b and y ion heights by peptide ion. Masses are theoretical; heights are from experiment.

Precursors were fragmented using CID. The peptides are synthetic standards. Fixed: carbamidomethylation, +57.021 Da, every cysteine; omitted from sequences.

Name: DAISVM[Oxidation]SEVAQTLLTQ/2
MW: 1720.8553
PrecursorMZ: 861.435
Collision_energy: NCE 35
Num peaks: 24
248.124 17 y2
300.155 17 b3
361.208 25 y3
474.292 17 y4
486.256 8 b5
575.340 42 y5
633.291 33 b6
703.398 67 y6
720.323 25 b7
774.436 100 y7
849.366 58 b8
873.504 17 y8
948.434 75 b9
1002.547 25 y9
1019.471 42 b10
1089.579 25 y10
1147.530 58 b11
1236.614 25 y11
1248.578 25 b12
1335.682 8 y12
1361.662 33 b13
1422.714 33 y13
1474.746 67 b14
1575.793 42 b15

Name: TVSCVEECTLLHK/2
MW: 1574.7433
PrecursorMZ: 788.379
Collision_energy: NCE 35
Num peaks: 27
284.172 12 y2
288.155 2 b3
386.213 1 y6++
397.256 7 y3
448.186 3 b4
510.340 7 y4
515.255 2 y8++
547.254 7 b5
564.790 4 y9++
611.388 7 y5
644.805 9 y10++
676.297 3 b6
688.321 100 y11++
715.326 8 b12++
737.855 6 y12++
771.418 48 y6
805.340 1 b7
900.461 17 y7
965.370 2 b8
1029.503 38 y8
1066.418 2 b9
1128.572 12 y9
1179.502 2 b10
1288.602 5 y10
1292.586 2 b11
1375.634 18 y11
1429.645 8 b12

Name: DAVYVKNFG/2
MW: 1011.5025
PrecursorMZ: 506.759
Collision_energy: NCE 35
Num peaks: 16
187.071 19 b2
223.108 2 y2
286.140 41 b3
337.151 2 y3
364.192 2 y6++
395.708 1 b7++
413.727 23 y7++
449.203 30 b4
465.246 25 y4
469.243 14 b8++
548.271 18 b5
564.314 41 y5
676.366 1 b6
727.377 100 y6
790.409 7 b7
826.446 12 y7

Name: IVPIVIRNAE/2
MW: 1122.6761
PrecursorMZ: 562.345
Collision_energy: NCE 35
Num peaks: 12
213.160 3 b2
423.297 1 b4
456.269 100 y8++
489.242 4 y4
505.803 2 y9++
522.365 2 b5
602.326 3 y5
635.449 2 b6
701.394 4 y6
791.550 1 b7
911.531 18 y8
976.630 2 b9

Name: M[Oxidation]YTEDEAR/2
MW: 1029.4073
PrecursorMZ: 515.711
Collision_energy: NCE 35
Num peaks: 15
175.119 4 y1
245.616 1 y4++
246.156 13 y2
311.106 56 b2
360.662 2 y6++
375.199 14 y3
412.154 12 b3
490.226 21 y4
541.196 4 b4
619.268 34 y5
656.223 6 b5
720.316 100 y6
785.266 2 b6
856.303 2 b7
883.379 8 y7

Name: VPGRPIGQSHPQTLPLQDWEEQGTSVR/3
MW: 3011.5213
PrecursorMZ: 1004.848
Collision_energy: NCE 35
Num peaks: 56
339.208 1 b7++
361.219 2 y3
410.251 4 b4
462.267 2 y4
507.304 1 b5
515.283 7 b10++
519.289 6 y5
546.259 2 y9++
563.809 2 b11++
620.388 7 b6
627.839 10 b12++
647.347 11 y6
667.802 2 y11++
677.409 3 b7
678.363 17 b13++
724.344 1 y12++
734.905 53 b14++
772.871 16 y13++
776.390 14 y7
783.431 4 b15++
805.468 7 b8
829.413 5 y14++
839.973 10 b16++
879.936 1 y15++
892.500 7 b9
904.002 13 b17++
905.432 14 y8
943.966 3 y16++
961.516 46 b18++
992.492 39 y17++
1029.559 86 b10
1054.555 6 b19++
1061.022 4 y18++
1091.512 38 y9
1104.538 4 y19++
1119.077 11 b20++
1126.612 1 b11
1183.598 12 b21++
1197.078 3 y21++
1206.539 19 y10
1247.627 7 b22++
1254.670 3 b12
1276.138 3 b23++
1302.146 12 y23++
1326.662 3 b24++
1334.597 11 y11
1355.718 3 b13
1370.178 2 b25++
1408.707 3 y25++
1419.712 5 b26++
1447.681 5 y12
1468.802 14 b14
1544.734 100 y13
1657.818 10 y14
1758.866 7 y15
1983.977 5 y17

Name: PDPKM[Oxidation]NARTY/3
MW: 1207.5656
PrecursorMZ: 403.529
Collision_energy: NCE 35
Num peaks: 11
213.087 22 b2
293.139 2 b5++
385.679 17 b7++
438.235 1 b4
439.230 3 y3
450.224 3 y7++
498.750 100 y8++
510.267 2 y4
556.264 11 y9++
624.310 3 y5
771.345 2 y6

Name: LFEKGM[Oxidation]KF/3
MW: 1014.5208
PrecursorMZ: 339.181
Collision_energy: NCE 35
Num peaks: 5
166.086 2 y1
261.160 11 b2
313.670 2 y5++
378.191 56 y6++
451.726 100 y7++

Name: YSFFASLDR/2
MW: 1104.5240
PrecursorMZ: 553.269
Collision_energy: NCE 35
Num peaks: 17
175.119 4 y1
251.103 27 b2
290.146 9 y2
398.171 12 b3
403.230 15 y3
428.222 34 y7++
471.738 2 y8++
490.262 70 y4
545.239 12 b4
561.299 90 y5
616.277 15 b5
703.309 4 b6
708.367 89 y6
816.393 3 b7
855.436 100 y7
931.420 4 b8
942.468 13 y8